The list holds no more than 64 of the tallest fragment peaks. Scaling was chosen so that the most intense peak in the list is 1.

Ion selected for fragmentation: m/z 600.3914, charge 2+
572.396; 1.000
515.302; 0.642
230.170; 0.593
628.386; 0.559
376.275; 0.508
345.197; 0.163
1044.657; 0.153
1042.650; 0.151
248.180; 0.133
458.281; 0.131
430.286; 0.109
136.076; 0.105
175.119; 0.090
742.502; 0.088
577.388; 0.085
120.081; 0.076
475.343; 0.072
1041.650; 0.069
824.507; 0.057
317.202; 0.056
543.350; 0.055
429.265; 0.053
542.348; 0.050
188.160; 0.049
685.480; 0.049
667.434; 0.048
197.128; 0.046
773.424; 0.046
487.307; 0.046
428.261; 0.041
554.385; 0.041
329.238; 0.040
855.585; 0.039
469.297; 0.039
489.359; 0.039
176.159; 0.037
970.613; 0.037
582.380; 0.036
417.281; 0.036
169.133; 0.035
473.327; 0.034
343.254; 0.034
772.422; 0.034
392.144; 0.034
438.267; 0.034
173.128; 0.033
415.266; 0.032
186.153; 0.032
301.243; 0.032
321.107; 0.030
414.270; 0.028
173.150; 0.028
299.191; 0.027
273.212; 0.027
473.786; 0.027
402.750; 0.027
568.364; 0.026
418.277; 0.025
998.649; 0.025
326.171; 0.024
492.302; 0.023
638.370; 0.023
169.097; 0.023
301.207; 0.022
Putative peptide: (+229.16)-DIGLPVK(+229.16)
Match probability: 0.75
Observed mass: 1198.768 Da
Peak assignments:
572.396; 1.000 [y3]
515.302; 0.642 [b3]
230.170; 0.593 [intact tag]
628.386; 0.559 [b4]
376.275; 0.508 [y1]
345.197; 0.163 [b1]
1044.657; 0.153 [?]
1042.650; 0.151 [?]
248.180; 0.133 [?]
458.281; 0.131 [b2]
430.286; 0.109 [a2]
136.076; 0.105 [?]
175.119; 0.090 [?]
742.502; 0.088 [y5]
577.388; 0.085 [?]
120.081; 0.076 [?]
475.343; 0.072 [y2]
1041.650; 0.069 [?]
824.507; 0.057 [b6]
317.202; 0.056 [a1]
543.350; 0.055 [?]
429.265; 0.053 [?]
542.348; 0.050 [?]
188.160; 0.049 [?]
685.480; 0.049 [y4]
667.434; 0.048 [?]
197.128; 0.046 [internal PV]
773.424; 0.046 [?]
487.307; 0.046 [a3]
428.261; 0.041 [?]
554.385; 0.041 [y3-H2O]
329.238; 0.040 [?]
855.585; 0.039 [y6]
469.297; 0.039 [?]
489.359; 0.039 [?]
176.159; 0.037 [?]
970.613; 0.037 [?]
582.380; 0.036 [?]
417.281; 0.036 [?]
169.133; 0.035 [internal PV-CO]
473.327; 0.034 [?]
343.254; 0.034 [?]
772.422; 0.034 [?]
392.144; 0.034 [?]
438.267; 0.034 [?]
173.128; 0.033 [?]
415.266; 0.032 [?]
186.153; 0.032 [?]
301.243; 0.032 [?]
321.107; 0.030 [?]
414.270; 0.028 [?]
173.150; 0.028 [?]
299.191; 0.027 [?]
273.212; 0.027 [?]
473.786; 0.027 [?]
402.750; 0.027 [?]
568.364; 0.026 [?]
418.277; 0.025 [?]
998.649; 0.025 [?]
326.171; 0.024 [?]
492.302; 0.023 [?]
638.370; 0.023 [?]
169.097; 0.023 [?]
301.207; 0.022 [?]

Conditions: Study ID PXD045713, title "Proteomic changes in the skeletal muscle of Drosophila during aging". Biological source: Drosophila melanogaster. Conditions of this sample: run type: fraction series; strain: w1118; material: thorax (skeletal muscle), male; mixed conditions: age 1 week and 8 weeks; fraction: 8. The peptides come from proteins digested with trypsin. The mass spectrometer used was Orbitrap Fusion, with HCD as the fragmentation method.